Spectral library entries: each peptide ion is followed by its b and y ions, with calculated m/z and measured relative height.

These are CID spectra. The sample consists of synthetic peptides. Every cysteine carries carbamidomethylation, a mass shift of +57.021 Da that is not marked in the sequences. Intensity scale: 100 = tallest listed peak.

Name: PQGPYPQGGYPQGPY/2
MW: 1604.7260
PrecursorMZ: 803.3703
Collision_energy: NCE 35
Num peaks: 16
279.134 5 y2
283.140 2 b3
336.155 8 y3
543.256 30 b5
561.267 100 y5
724.330 8 y6
768.367 14 b7
781.352 6 y7
825.389 4 b8
838.373 14 y8
882.410 6 b9
1045.474 88 b10
1063.484 41 y10
1142.526 1 b11
1270.585 15 b12
1327.607 9 b13

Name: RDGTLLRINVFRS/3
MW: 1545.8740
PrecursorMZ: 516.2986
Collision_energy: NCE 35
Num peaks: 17
272.135 17 b2
406.741 39 b7(2+)
409.219 17 y3
430.204 11 b4
463.283 17 b8(2+)
502.804 11 y8(2+)
508.288 11 y4
520.304 11 b9(2+)
543.289 33 b5
559.346 6 y9(2+)
569.838 28 b10(2+)
622.331 33 y5
638.380 100 y11(2+)
643.372 44 b11(2+)
656.373 22 b6
695.894 50 y12(2+)
735.415 39 y6

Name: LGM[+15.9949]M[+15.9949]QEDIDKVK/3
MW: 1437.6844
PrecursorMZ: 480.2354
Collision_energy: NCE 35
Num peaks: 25
147.113 2 y1
171.113 3 b2
187.642 3 y3(2+)
245.155 3 y4(2+)
246.181 3 y2
301.697 9 y5(2+)
318.148 3 b3
359.211 9 y6(2+)
374.276 6 y3
423.732 12 y7(2+)
465.184 6 b4
489.303 18 y4
561.279 12 y9(2+)
593.242 8 b5
597.263 1 b10(2+)
602.387 17 y5
634.797 38 y10(2+)
646.797 6 b11(2+)
663.307 100 y11(2+)
717.414 14 y6
722.285 3 b6
837.312 14 b7
846.457 2 y7
950.396 2 b8
1065.423 3 b9

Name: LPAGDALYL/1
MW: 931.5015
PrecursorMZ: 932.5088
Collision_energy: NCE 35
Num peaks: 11
295.165 3 y2
339.203 3 b4
408.249 3 y3
454.230 14 b5
479.286 4 y4
525.267 36 b6
638.351 68 b7
651.335 2 y6
722.372 3 y7
801.414 100 b8
819.425 22 y8

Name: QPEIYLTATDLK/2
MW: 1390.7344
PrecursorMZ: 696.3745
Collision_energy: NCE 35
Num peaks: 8
260.197 6 y2
375.224 6 y3
476.271 22 y4
547.309 39 y5
648.356 67 y6
761.440 78 y7
924.504 100 y8
1037.588 6 y9

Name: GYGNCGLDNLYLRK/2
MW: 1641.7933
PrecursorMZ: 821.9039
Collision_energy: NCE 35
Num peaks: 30
278.114 2 b3
303.214 8 y2
392.156 4 b4
416.298 12 y3
461.261 3 y7(2+)
517.803 2 y8(2+)
546.314 3 y9(2+)
552.187 6 b5
579.361 37 y4
609.209 2 b6
626.329 12 y10(2+)
683.351 13 y11(2+)
692.445 14 y5
711.862 67 y12(2+)
722.293 6 b7
748.851 8 b13(2+)
793.393 14 y13(2+)
806.488 100 y6
837.320 15 b8
921.515 38 y7
951.362 2 b9
1034.599 13 y8
1064.447 7 b10
1091.621 43 y9
1227.510 3 b11
1251.651 16 y10
1340.594 3 b12
1365.694 2 y11
1422.716 4 y12
1496.695 7 b13

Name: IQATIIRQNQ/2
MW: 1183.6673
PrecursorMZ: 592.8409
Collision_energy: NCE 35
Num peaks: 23
242.150 34 b2
261.119 5 y2
313.187 15 b3
329.685 3 y5(2+)
386.227 3 y6(2+)
389.178 8 y3
398.756 2 b7(2+)
414.235 9 b4
436.751 2 y7(2+)
462.785 6 b8(2+)
472.270 11 y8(2+)
519.806 62 b9(2+)
527.319 55 b5
536.299 38 y9(2+)
545.279 66 y4
640.403 14 b6
658.363 78 y5
771.447 25 y6
796.504 18 b7
872.495 29 y7
924.562 37 b8
943.532 100 y8
1038.605 40 b9

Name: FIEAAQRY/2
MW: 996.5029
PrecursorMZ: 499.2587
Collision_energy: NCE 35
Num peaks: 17
182.081 6 y1
261.160 41 b2
269.143 1 y4(2+)
338.182 9 y2
369.182 3 y6(2+)
390.202 16 b3
408.722 16 b7(2+)
425.725 3 y7(2+)
461.239 12 b4
466.241 18 y3
532.277 8 b5
537.278 24 y4
608.315 32 y5
660.335 4 b6
737.358 100 y6
816.436 10 b7
850.442 1 y7

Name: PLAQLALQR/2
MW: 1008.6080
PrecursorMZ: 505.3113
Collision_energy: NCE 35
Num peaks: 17
175.119 3 y1
211.144 24 b2
282.181 15 b3
303.178 9 y2
400.243 1 y7(2+)
410.240 16 b4
416.262 23 y3
456.785 2 y8(2+)
487.299 50 y4
523.324 15 b5
594.361 11 b6
600.383 40 y5
707.445 4 b7
728.441 39 y6
799.478 100 y7
835.504 5 b8
912.562 12 y8

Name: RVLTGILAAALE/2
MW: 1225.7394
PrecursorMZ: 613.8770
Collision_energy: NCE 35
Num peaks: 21
256.177 1 b2
261.145 11 y2
332.182 5 y3
369.261 2 b3
403.219 5 y4
412.771 4 b8(2+)
448.290 27 b9(2+)
470.309 2 b4
474.256 8 y5
483.808 100 b10(2+)
527.330 1 b5
540.350 55 b11(2+)
587.340 10 y6
640.414 7 b6
753.498 9 b7
757.445 4 y8
824.535 12 b8
858.493 2 y9
895.572 18 b9
966.609 46 b10
1079.693 4 b11

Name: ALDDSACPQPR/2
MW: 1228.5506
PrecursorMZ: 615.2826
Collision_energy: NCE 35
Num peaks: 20
185.128 2 b2
272.172 24 y2
300.155 5 b3
400.230 4 y3
415.182 9 b4
465.709 2 y8(2+)
497.283 100 y4
502.214 10 b5
523.222 18 y9(2+)
573.251 26 b6
579.764 4 y10(2+)
657.314 57 y5
728.351 24 y6
733.282 52 b7
815.383 17 y7
830.335 2 b8
930.410 14 y8
958.393 29 b9
1045.437 22 y9
1055.446 2 b10

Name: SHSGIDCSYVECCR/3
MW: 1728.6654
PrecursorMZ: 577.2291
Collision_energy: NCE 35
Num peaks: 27
175.119 2 y1
248.094 3 y3(2+)
312.615 8 y4(2+)
335.150 7 y2
362.149 27 y5(2+)
379.150 2 b7(2+)
422.666 7 b8(2+)
443.681 16 y6(2+)
482.236 4 b5
487.197 7 y7(2+)
495.180 80 y3
504.198 59 b9(2+)
553.732 100 b10(2+)
567.212 2 y8(2+)
597.263 3 b6
618.253 35 b11(2+)
624.223 88 y4
698.269 9 b12(2+)
723.291 69 y5
753.294 2 y12(2+)
757.293 4 b7
778.284 9 b13(2+)
844.325 10 b8
886.355 10 y6
973.387 2 y7
1007.389 20 b9
1106.457 5 b10

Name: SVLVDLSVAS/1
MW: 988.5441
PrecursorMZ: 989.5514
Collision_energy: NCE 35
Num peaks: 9
476.271 2 y5
514.287 5 b5
591.298 3 y6
627.371 19 b6
690.367 3 y7
714.403 21 b7
803.451 5 y8
813.472 55 b8
884.509 100 b9

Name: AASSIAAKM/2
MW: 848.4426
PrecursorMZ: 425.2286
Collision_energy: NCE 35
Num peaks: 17
143.081 14 b2
150.058 41 y1
230.114 5 b3
278.153 41 y2
317.146 3 b4
349.190 19 y3
350.703 30 b8(2+)
354.191 14 y7(2+)
389.710 5 y8(2+)
420.228 5 y4
430.230 5 b5
501.267 11 b6
533.312 14 y5
572.304 30 b7
620.344 14 y6
700.399 100 b8
707.376 54 y7